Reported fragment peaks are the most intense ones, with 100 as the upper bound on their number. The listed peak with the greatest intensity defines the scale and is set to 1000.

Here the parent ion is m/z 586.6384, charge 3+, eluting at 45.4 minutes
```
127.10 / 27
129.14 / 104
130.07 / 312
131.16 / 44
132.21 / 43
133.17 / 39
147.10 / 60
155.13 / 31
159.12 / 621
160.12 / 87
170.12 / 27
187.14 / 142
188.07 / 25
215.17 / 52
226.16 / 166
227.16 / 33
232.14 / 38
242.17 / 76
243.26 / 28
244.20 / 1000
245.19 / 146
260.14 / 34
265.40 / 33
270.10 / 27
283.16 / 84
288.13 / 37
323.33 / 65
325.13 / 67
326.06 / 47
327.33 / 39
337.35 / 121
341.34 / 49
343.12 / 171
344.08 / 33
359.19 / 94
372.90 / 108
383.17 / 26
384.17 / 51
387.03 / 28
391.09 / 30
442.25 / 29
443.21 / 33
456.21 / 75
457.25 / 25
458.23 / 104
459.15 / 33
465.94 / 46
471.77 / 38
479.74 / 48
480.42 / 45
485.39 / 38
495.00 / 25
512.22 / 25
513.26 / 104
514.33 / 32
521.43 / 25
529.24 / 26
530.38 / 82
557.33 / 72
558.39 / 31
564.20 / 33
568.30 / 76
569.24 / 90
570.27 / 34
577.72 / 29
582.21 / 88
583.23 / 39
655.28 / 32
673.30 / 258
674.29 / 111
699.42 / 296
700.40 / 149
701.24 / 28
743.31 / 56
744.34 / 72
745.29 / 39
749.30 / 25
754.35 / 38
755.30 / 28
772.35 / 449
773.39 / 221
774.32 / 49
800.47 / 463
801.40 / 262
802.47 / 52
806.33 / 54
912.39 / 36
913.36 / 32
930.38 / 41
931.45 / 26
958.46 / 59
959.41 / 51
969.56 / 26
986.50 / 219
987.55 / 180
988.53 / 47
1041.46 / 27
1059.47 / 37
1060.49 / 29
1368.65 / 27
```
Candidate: GPKTEC[+57.0215]VWTLQVDPK
Estimated confidence: secure, 99%
Modified residues: carbamidomethylation on C6 | Share of listed intensity explained: 64% | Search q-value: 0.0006 | Neutral mass: 1756.893 Da | Order not shown by the fragments: G1-P2, L10-Q11
Identified fragments:
127.10 a2
129.14 y1-H2O
130.07 y1-NH3
147.10 y1
155.13 b2
159.12 immonium W
226.16 y2-H2O
244.20 y2
283.16 b3
337.35 b6(2+)
359.19 y3
384.17 b4
458.23 y4
459.15 y4+i
479.74 b8(2+)
513.26 b5
514.33 b5+i
530.38 b9(2+)
568.30 y5-H2O
569.24 y5-NH3
570.27 y5-NH3+i
655.28 b6-H2O
673.30 b6
674.29 b6+i
699.42 y6
754.35 b7-H2O
772.35 b7
773.39 b7+i
800.47 y7
801.40 y7+i
958.46 b8
986.50 y8
1041.46 b9-H2O
1059.47 b9
1060.49 b9+i

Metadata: The biological source of the sample is Sus scrofa domesticus. The study asks which proteins in seminal plasma extracellular vesicles relate to sperm motility in boars. Eight Duroc boars were split into high and low sperm motility groups (four each), and vesicle proteomes were compared by label-free LC-MS/MS alongside whole-transcriptome sequencing. Sample details: strain: Duroc; material: seminal plasma extracellular vesicles; method: nano-LC C18, Orbitrap Fusion Lumos, positive mode, data-dependent acquisition. Digestion enzyme: trypsin. Which fragmentation method? HCD. Expect fragment mass errors of up to 0.5 m/z.